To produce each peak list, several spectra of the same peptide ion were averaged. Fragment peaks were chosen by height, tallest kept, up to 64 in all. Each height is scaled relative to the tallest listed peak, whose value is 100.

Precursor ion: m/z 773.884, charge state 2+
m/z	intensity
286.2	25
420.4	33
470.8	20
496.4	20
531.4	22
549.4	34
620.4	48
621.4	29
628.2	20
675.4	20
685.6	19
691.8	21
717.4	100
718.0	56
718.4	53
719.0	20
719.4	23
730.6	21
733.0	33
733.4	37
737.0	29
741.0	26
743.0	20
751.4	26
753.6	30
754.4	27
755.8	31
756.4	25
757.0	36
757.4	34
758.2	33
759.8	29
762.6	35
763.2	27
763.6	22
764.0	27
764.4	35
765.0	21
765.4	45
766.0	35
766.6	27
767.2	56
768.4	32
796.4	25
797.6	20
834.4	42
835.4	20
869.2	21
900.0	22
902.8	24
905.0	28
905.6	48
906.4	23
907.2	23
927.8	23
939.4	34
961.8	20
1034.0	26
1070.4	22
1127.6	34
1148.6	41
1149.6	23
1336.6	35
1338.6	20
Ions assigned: 717.4 -> y13++; 620.4 -> y5; 905.6 -> y8; 834.4 -> y7; 1148.6 -> y10; 733.4 -> y6; 1336.6 -> y12; 549.4 -> y4; 1127.6 -> b11; 420.4 -> y3; 796.4 -> b8-H2O; 1149.6 -> y10 isotope; 906.4 -> y8 isotope; 531.4 -> y4-H2O; 496.4 -> b5-NH3; 835.4 -> y7 isotope
Proposed sequence: LPGMNEATLAEIC(+57.02)K (prob. 0.99)
Mods: carbamidomethylation on C13
Monoisotopic mass: 1545.7531 Da
Share of listed intensity explained: 30%
Bonds covered: 9 of 13
Residues the ladder does not order: G3-M4, N5-E6, I12-K14

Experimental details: The origin of the sample is Danio rerio. Fragmentation | CID. Fragment m/z values are accurate only to about 0.5.